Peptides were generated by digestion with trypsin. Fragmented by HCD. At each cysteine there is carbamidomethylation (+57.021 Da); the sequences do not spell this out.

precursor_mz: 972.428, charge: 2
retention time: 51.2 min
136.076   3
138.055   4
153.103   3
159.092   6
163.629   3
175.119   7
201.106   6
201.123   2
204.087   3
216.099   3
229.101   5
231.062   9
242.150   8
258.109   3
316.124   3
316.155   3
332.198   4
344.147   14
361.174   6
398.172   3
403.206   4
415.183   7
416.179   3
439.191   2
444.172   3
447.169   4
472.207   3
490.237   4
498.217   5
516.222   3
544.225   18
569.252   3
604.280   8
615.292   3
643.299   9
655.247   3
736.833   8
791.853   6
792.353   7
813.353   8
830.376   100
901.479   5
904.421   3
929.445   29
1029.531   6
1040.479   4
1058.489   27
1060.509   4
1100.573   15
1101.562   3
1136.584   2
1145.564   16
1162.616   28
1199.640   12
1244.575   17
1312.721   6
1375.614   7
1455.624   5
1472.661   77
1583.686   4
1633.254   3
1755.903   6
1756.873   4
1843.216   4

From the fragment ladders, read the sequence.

Precursor m/z 972.428 at 2+ works out to 1942.841 Da neutral mass.

y-ion series, C-terminus onward, starting at 19.018 (water plus a proton):
y1 175.119: +156.101 = R
y 403.206: +228.087 = a gap that could be M + P, or N + N
y 490.237: +87.031 = S
y 604.280: +114.043 = N
y 830.376: +226.096 = a gap that could be E + P
y 929.445: +99.069 = V
y 1058.489: +129.044 = E
y 1244.575: +186.086 = W
y 1375.614: +131.039 = M
y 1472.661: +97.047 = P
What is left from the last y ion to MH+: 471.19 = an unread stretch

b ions read from the N-terminal end; the starting point is a proton (1.007):
b2 231.062: +230.055 = perhaps D + D
b3 344.147: +113.085 = L/I
b4 472.207: +128.060 = Q
b5 569.252: +97.045 = P

Putting the steps together: [230.055]LQPMWEV[226.096]NS[228.087]R. This is not a full sequence. I and L are not distinguished.

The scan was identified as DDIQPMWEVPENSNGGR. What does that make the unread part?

The gap of 230.055 is DD, calculated 230.054.
The gap of 226.096 is PE, calculated 226.095.
The gap of 228.087 is NGG, calculated 228.086.
Total: 1942.848 Da calculated, 1942.841 Da from the precursor.

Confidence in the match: 90%
Marked peaks:
  175.12 y1
  403.21 y4
  490.24 y5
  604.28 y6
  830.38 y8
  929.45 y9
  1058.49 y10
  1244.58 y11
  1375.61 y12
  1472.66 y13
  736.83 y13^2
  231.06 b2
  344.15 b3
  472.21 b4
  569.25 b5
  813.35 y8-NH3
  1040.48 y10-H2O
  1455.62 y13-NH3
  1583.69 y14-NH3
  791.85 y14-H2O^2
  792.35 y14-NH3^2
  316.16 a3
  201.11 int PM-CO
  229.10 int PM
  242.15 int IQ
  316.12 int NSN
  415.18 int PMW
  447.17 int MWE
  544.23 int PMWE
  159.09 W immonium